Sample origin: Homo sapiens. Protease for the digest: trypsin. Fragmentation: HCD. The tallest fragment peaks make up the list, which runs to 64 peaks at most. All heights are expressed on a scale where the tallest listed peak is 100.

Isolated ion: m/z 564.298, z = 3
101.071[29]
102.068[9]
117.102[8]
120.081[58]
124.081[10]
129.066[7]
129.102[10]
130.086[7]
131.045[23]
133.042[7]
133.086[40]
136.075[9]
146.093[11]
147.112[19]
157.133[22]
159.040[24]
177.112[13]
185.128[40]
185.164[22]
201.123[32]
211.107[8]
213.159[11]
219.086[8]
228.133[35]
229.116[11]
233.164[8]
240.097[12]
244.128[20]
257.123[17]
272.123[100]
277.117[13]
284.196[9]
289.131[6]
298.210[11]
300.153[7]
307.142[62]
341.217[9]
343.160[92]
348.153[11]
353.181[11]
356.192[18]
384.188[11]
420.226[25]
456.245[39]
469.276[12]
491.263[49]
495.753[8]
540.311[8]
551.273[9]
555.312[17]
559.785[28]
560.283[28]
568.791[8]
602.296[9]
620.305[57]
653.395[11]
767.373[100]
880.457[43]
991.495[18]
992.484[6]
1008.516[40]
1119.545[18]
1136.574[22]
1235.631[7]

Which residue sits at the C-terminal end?
K = lysine.

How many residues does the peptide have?
Length: 14 residues.

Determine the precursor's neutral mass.
1689.872 Da, i.e. (m/z − 1.00728) × 3.

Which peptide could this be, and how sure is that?
(+43.01)-DIALVQQLFEALC(+57.02)K
Match confidence: 99%

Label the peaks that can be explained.
101.071 imm Q; 120.081 imm F; 129.102 y1-H2O; 130.086 y1-NH3; 131.045 a1; 133.042 imm C(cam); 147.112 y1; 157.133 internal-IA-CO; 159.040 b1; 185.128 internal-IA; 185.164 internal-LV-CO; 213.159 internal-LV; 228.133 internal-VQ; 244.128 a2; 257.123 internal-QQ; 272.123 b2; 277.117 internal-FE; 284.196 internal-ALV; 289.131 y2-H2O; 298.210 internal-IAL; 307.142 y2; 341.217 internal-LVQ; 343.160 b3; 348.153 internal-FEA; 356.192 internal-VQQ; 384.188 y6(2+); 420.226 y3; 456.245 b4; 469.276 internal-LVQQ; 491.263 y4; 495.753 y8-H2O(2+); 555.312 b5; 559.785 y9-H2O(2+); 560.283 y9-NH3(2+); 568.791 y9(2+); 602.296 y5-H2O; 620.305 y5; 767.373 y6; 880.457 y7; 991.495 y8-NH3; 1008.516 y8; 1119.545 y9-NH3; 1136.574 y9; 1235.631 y10

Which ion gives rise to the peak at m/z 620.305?
The peak at m/z 620.305 is the ion y5, which here means the last 5 residues (EALCK), charge 1+.

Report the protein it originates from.
Proteasome adapter and scaffold protein ECM29 (ECPAS, Q5VYK3), residues 437 to 450.